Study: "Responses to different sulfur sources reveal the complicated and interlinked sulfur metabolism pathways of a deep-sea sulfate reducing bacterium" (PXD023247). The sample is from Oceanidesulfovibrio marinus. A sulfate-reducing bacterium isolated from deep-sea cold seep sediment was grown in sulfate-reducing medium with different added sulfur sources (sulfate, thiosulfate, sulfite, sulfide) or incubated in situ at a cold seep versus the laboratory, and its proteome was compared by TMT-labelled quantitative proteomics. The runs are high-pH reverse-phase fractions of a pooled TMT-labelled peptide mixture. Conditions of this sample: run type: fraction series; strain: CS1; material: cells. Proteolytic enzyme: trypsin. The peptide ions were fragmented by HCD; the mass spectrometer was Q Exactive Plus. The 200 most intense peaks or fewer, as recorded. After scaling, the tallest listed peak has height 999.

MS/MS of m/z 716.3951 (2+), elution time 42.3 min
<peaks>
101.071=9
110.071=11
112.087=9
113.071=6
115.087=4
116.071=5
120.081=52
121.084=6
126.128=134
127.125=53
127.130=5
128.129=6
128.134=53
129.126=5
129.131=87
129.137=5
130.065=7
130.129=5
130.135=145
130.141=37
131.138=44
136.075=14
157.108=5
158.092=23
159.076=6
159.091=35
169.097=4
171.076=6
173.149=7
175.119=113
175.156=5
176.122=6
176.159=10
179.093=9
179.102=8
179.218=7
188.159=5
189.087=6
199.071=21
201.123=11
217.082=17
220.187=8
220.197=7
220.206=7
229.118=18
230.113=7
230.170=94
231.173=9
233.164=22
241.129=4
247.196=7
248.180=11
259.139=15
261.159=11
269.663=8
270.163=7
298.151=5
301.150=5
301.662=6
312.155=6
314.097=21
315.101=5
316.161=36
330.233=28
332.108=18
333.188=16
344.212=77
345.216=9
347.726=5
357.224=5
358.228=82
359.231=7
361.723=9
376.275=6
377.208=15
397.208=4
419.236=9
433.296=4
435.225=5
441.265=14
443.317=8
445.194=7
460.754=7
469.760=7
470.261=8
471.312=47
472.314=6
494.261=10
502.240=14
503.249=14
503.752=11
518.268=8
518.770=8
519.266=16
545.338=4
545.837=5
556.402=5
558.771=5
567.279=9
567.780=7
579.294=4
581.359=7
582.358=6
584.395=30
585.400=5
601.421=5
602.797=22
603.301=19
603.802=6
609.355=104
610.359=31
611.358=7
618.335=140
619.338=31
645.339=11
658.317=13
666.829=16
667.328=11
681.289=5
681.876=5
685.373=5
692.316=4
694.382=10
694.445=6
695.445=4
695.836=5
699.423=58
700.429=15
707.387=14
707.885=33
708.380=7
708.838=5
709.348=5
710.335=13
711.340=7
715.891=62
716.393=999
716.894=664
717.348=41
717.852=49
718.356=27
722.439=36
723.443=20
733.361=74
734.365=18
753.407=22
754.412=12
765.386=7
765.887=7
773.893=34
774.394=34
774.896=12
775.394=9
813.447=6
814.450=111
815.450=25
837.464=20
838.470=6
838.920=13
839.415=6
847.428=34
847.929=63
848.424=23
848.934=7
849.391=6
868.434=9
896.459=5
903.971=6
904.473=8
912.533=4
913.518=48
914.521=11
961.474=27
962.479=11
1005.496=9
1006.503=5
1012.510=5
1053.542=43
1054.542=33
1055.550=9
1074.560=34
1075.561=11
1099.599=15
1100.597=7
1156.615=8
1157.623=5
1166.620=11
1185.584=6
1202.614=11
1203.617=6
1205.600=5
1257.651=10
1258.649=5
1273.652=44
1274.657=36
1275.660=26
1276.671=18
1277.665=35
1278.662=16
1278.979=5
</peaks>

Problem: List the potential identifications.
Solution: (tmt)-QLIDDVWGTR
Conf.: 99%

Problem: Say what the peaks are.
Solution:
Q immonium: 101.07
R-NH3 immonium: 112.09
reporter ion: 126.13
reporter ion: 127.13
reporter ion: 127.13
reporter ion: 128.13
reporter ion: 128.13
reporter ion: 129.13
reporter ion: 129.13
reporter ion: 129.14
reporter ion: 130.13
reporter ion: 130.14
reporter ion: 130.14
reporter ion: 131.14
y1-H2O: 157.11
y1-NH3: 158.09
internal GT: 159.08
W immonium: 159.09
y1: 175.12
y1 iso1: 176.12
internal ID-CO: 201.12
internal ID: 229.12
cleaved tag: 230.17
cleaved tag iso1: 231.17
y2-NH3: 259.14
y3-NH3: 316.16
a1: 330.23
y3: 333.19
b1: 358.23
b1 iso1: 359.23
a2: 443.32
b2: 471.31
b2 iso1: 472.31
y4-NH3: 502.24
y4: 519.27
a3: 556.40
b3: 584.40
b3 iso1: 585.40
y5: 618.34
y5 iso1: 619.34
b4: 699.42
b4 iso1: 700.43
parent-H2O^2: 707.39
parent-NH3^2: 707.89
parent-NH3^2 iso1: 708.38
parent^2: 716.39
parent^2 iso1: 716.89
y6: 733.36
y6 iso1: 734.37
b5: 814.45
b5 iso1: 815.45
b6: 913.52
b6 iso1: 914.52
y8: 961.47
y8 iso1: 962.48
y9: 1074.56
y9 iso1: 1075.56
b7: 1099.60
b7 iso1: 1100.60
b8: 1156.62
b8 iso1: 1157.62